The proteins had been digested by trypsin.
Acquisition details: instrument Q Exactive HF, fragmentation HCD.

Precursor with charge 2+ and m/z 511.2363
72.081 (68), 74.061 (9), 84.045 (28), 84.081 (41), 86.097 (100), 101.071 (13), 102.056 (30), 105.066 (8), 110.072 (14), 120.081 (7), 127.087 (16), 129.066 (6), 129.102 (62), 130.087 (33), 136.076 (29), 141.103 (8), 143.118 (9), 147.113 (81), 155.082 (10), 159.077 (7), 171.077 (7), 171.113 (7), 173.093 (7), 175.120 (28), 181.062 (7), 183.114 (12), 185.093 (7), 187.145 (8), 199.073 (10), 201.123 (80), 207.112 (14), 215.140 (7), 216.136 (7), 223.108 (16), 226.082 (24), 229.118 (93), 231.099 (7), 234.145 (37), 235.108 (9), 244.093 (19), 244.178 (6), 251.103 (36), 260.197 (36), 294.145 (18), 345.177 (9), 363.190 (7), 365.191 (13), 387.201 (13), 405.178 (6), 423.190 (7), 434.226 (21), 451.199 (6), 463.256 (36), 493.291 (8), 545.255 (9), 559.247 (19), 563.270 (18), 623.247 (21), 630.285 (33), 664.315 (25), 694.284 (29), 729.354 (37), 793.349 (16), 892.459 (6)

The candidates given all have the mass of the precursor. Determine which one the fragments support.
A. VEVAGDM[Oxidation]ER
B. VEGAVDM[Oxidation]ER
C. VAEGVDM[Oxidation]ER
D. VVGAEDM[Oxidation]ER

VEVAGDM[Oxidation]ER (A). Matched b and y ions: 6 for A, 4 for B, 3 for C and 2 for D.

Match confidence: very strong, 99%
Ion assignments: 72.081 immonium V; 84.045 immonium E-H2O; 102.056 immonium E; 175.120 y1; 201.123 a2; 229.118 b2; 244.093 internal AGD; 387.201 y3-CH4SO; 451.199 y3; 559.247 y5-CH4SO; 623.247 y5; 630.285 y6-CH4SO; 694.284 y6; 729.354 y7-CH4SO; 793.349 y7